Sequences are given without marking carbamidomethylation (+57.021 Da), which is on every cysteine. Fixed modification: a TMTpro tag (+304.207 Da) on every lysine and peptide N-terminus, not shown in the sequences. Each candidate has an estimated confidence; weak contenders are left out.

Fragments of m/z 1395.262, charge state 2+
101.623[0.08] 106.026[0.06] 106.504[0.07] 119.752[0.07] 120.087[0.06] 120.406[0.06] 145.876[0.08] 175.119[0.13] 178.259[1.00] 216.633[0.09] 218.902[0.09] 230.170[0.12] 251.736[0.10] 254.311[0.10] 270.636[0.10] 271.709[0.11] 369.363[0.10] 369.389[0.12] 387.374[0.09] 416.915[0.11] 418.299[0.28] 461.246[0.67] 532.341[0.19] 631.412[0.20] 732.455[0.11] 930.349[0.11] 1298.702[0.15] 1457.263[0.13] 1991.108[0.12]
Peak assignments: y1 +R (175.119) | y4 +GTQ (461.246) | y12 (1298.702) | b1 +L (418.299) | b2 +N (532.341) | b3 +V (631.412) | b4 +T (732.455)
Interpretation: LNVTSTWNLASPLLSVNVDGTQR - high
Modifications: only the fixed ones
Chemical formula: C116[13C]7H202N32[15N]2O39
Monoisotopic mass: 2788.5044 Da
Explained intensity: 37%
Bonds covered: 7 of 22
Measured neutral mass: 2788.509 Da

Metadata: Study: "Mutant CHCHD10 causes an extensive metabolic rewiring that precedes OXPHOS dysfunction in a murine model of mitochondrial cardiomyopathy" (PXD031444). The material is from Mus musculus. Conditions of this sample: material: heart. The proteins underwent trypsin digestion. The instrument in this experiment was Orbitrap Fusion Lumos; ions were fragmented by HCD.